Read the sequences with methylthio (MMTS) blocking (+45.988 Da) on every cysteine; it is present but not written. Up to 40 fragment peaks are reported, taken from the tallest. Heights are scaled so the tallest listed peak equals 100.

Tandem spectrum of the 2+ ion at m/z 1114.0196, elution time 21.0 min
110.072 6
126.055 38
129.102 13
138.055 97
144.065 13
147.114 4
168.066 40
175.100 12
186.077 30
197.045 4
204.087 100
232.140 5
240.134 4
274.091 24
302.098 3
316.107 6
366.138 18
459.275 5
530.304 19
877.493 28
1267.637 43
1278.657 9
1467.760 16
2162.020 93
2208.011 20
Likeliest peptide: (pyro)-QM(ox)EKDETVSESSPHIANIGR
P(correct): 0.90
Modified residues: cyclisation to pyroglutamate on the N-terminus and oxidation on M2
Theoretical neutral mass: 2226.0223 Da
Mass error: +1.1 ppm
From protein: F-actin-capping protein subunit beta (CAPZB, A0AAD8CFH5)
Position in protein: 202-221
Residues whose order the peaks leave open: Q1-E6, T7-V8, S9-S12, P13-I15, N17-I18, G19-R20
Annotated peaks: 110.072 is imm. H | 232.140 is y2 | 459.275 is y4 | 530.304 is y5 | 877.493 is y8 | 1267.637 is y12 | 1467.760 is y14

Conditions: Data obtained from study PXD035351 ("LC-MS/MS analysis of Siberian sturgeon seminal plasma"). The specimen is from Acipenser baerii. Sample details: material: seminal plasma; treatment: LH-RH injection. Peptides were generated by digestion with trypsin. The spectra were recorded on Orbitrap Exploris 480.